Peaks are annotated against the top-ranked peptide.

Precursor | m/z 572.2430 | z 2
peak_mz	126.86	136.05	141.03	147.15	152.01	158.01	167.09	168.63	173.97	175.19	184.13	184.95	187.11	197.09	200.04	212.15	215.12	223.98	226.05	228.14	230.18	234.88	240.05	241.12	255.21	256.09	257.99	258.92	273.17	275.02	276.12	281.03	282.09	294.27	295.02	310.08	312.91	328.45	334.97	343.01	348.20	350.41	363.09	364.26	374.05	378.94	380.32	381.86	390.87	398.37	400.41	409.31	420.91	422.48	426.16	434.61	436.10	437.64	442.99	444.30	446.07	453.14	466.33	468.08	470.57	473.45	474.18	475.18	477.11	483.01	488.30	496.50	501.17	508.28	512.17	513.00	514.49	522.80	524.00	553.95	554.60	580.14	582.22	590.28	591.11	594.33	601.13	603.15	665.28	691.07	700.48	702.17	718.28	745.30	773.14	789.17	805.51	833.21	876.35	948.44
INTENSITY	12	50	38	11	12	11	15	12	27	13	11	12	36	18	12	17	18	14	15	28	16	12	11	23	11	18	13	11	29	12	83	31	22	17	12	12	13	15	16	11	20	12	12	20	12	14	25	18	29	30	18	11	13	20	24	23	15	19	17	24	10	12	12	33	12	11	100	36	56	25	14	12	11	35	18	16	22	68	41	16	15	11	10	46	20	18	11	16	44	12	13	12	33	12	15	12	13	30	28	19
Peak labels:
mz,ion
184.13,b3-H3PO4
241.12,b4-H3PO4
276.12,y2
363.09,y3
426.16,b5
477.11,y4
522.80,parent-H3PO4²⁺
553.95,b6
590.28,y5
591.11,y5 iso1
718.28,y6
805.51,y7
Ranking:
1. GGS[+79.9663]GSQINSTR (probable, 85%)
2. GGSGS[+79.9663]QINSTR (outside chance, 15%)
Molecular formula: C40H71N16O21P; Calculated monoisotopic mass: 1142.4717 Da; Error: -0.2 ppm; Matched intensity: 19%; Bonds covered: 6 of 10; Taxon: Mus musculus; Precursor neutral mass: 1142.471 Da; Residues the ladder does not order: G1-G4, T10-R11

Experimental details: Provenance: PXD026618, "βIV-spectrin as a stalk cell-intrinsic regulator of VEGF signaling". Origin (species): Mus musculus. The sample: material: endothelial cells; extract: phosphopeptide enrichment, TiO2. Run on Orbitrap Fusion Lumos. Fragment m/z values are accurate only to about 0.5.